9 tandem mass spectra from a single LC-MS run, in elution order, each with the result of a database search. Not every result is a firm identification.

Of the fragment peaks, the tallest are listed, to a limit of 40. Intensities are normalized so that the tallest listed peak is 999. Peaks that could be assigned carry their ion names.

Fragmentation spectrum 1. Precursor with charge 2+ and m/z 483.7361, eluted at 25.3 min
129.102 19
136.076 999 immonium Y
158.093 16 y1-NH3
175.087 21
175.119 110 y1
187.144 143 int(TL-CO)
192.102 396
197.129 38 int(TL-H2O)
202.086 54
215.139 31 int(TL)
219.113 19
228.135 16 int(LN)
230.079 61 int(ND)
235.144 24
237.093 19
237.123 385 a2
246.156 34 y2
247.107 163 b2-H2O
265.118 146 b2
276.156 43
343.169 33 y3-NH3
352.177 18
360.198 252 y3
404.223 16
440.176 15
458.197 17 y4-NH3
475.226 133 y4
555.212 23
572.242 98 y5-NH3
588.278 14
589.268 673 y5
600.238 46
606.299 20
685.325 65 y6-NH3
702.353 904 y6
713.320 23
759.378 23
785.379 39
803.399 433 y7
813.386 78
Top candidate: YTLNDNAR 99%
PTMs: none
Order not fixed by the main ion series: none

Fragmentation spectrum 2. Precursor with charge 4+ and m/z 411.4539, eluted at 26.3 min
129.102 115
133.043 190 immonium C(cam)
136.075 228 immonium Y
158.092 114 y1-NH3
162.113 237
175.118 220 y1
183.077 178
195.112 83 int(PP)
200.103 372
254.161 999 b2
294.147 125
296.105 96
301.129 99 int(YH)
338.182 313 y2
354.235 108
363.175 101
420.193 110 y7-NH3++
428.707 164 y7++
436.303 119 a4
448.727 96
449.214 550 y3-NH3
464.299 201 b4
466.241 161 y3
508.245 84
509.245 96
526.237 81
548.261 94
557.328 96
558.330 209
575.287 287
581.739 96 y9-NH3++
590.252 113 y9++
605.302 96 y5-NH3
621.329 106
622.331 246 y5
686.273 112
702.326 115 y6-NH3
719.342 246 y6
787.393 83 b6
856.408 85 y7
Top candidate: RPPLC[Carbamidomethyl]YHN[Ammonia-loss]GVQYR 70%; or RPPLC[Carbamidomethyl]YHNGVQ[Ammonia-loss]YR 5%

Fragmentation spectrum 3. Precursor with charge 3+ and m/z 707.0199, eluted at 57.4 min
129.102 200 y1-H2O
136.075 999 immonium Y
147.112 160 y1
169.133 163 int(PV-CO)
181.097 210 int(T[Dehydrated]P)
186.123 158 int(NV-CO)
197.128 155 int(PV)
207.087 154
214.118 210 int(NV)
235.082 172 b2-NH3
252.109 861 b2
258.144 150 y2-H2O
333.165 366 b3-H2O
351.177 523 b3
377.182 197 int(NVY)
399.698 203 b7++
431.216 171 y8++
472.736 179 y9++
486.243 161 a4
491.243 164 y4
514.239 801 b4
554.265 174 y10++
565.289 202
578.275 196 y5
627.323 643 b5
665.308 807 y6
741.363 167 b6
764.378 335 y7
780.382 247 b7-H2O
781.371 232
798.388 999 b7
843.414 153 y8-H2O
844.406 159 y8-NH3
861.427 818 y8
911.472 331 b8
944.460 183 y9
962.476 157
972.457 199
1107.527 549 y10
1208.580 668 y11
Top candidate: HNVYINGITYT[Dehydrated]PVSSTNEK 85%
PTMs: dehydration on T11
Order not fixed by the main ion series: H1-N2, T16-E18

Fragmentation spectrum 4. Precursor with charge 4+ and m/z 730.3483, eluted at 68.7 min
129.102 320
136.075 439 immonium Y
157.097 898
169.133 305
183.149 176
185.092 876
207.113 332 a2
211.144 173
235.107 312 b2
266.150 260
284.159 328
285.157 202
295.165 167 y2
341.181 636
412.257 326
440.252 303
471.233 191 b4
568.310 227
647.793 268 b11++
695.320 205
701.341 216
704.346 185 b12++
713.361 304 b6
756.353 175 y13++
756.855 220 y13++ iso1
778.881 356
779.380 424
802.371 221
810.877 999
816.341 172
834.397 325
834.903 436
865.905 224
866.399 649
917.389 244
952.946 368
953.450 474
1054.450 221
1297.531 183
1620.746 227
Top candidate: SFVHLEPMSHELPC[Carbamidomethyl]GHTQTVQAHYI 90%
PTMs: carbamidomethylation on C14
Order not fixed by the main ion series: S1-F2, V3-H4, L5-E6, P7-E11, P13-H23, Y24-I25

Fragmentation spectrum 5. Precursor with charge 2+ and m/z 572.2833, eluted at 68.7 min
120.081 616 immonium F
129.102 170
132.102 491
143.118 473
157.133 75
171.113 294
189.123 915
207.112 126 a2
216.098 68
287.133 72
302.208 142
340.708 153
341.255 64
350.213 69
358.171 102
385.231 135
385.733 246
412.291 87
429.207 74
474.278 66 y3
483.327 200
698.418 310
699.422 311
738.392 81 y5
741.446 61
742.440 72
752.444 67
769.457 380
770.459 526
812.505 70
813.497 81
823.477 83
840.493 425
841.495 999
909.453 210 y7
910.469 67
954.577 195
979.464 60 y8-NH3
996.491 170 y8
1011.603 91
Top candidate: FSGNTYLWR 80%

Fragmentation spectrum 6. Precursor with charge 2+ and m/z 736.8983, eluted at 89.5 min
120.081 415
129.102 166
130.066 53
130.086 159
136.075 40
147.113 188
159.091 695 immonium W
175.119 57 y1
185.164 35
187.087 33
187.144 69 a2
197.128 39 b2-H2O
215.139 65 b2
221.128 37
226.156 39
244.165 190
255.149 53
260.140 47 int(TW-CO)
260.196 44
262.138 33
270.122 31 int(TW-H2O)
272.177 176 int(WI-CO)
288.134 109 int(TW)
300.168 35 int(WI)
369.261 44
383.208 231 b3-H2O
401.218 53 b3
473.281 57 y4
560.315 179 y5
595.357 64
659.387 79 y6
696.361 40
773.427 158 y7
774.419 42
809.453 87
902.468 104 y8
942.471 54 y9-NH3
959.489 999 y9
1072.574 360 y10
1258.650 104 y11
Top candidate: ITWIGENVSGLQR 99%
PTMs: none
Order not fixed by the main ion series: I1-T2, G10-Q12

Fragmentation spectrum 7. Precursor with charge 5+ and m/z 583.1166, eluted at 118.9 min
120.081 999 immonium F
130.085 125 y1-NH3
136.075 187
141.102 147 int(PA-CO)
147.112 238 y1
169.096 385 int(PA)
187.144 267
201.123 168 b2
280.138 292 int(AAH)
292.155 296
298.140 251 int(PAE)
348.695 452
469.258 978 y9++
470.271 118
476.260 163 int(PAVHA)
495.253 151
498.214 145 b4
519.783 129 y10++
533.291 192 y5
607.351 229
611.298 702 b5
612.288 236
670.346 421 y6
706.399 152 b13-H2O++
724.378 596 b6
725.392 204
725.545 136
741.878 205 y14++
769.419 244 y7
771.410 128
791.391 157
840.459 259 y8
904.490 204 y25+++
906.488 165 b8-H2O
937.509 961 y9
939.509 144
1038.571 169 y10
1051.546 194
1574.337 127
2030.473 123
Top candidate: LSHC[Carbamidomethyl]LLVTLAAHLPAEFTPAVHASLDK 90%
PTMs: carbamidomethylation on C4
Order not fixed by the main ion series: L1-S2, H3-C4, V7-L13, P14-F17, A23-D26

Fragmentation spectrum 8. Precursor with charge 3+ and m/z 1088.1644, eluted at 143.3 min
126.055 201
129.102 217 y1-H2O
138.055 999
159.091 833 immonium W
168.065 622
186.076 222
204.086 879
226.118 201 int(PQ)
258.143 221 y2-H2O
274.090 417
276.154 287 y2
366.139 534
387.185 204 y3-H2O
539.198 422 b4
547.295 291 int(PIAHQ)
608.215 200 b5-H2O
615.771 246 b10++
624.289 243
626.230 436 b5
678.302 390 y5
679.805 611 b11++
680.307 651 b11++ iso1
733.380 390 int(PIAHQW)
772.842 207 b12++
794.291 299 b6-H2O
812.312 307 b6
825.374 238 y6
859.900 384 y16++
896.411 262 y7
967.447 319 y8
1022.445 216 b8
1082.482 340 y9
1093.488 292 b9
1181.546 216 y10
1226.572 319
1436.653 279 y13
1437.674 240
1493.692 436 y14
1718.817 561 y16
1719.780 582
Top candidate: [Carbamyl]-DGWHSWPIAHQWPQGPSAVDAAFSWEEK 85%
PTMs: carbamylation on the N-terminus
Order not fixed by the main ion series: D1-H4, P7-I8, P13-Q14, P16-A18, S24-E26, E27-K28

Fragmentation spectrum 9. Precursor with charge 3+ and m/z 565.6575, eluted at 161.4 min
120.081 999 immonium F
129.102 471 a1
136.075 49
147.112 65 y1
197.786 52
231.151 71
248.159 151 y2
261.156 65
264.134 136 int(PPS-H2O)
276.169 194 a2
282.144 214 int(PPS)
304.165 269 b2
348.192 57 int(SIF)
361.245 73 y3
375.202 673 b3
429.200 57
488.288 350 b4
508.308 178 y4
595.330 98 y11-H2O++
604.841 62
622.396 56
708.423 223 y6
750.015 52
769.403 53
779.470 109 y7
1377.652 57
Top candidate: [Carbamidomethyl]-VFAIPPSFASIFLTK 75%

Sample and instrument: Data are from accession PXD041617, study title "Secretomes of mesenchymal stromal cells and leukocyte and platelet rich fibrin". Species sampled: Homo sapiens. Sample conditions: material: L-PRF conditioned medium; extract: conditioned medium, 3 kDa ultrafiltration. Cleaved with trypsin. Peptides were fragmented with HCD and the spectra were recorded on LTQ Orbitrap Elite.